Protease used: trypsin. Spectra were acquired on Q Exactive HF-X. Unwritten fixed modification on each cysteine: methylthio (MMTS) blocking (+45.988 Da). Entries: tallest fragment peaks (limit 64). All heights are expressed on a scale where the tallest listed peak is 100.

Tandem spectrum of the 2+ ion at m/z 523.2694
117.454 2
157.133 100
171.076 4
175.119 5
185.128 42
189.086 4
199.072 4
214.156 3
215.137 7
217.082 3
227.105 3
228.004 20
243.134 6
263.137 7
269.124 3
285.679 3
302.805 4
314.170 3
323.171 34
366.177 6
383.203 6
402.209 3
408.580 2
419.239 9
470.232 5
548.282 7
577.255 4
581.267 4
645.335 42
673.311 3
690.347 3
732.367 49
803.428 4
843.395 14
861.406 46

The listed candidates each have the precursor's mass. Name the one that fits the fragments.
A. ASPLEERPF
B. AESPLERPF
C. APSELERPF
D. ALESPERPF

Pick D, ALESPERPF.

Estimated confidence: near certain, 99%
What each peak is:
- 263.137: y2
- 419.239: y3
- 548.282: y4
- 645.335: y5
- 323.171: y5^2
- 732.367: y6
- 861.406: y7
- 185.128: b2
- 314.170: b3
- 402.209: y3-17
- 843.395: y7-18
- 157.133: a2
- 189.086: int(ES-28)
- 199.072: int(ES-18)
- 215.137: int(LE-28)
- 217.082: int(ES)
- 243.134: int(LE)
- 383.203: int(PER)
- 470.232: int(SPER)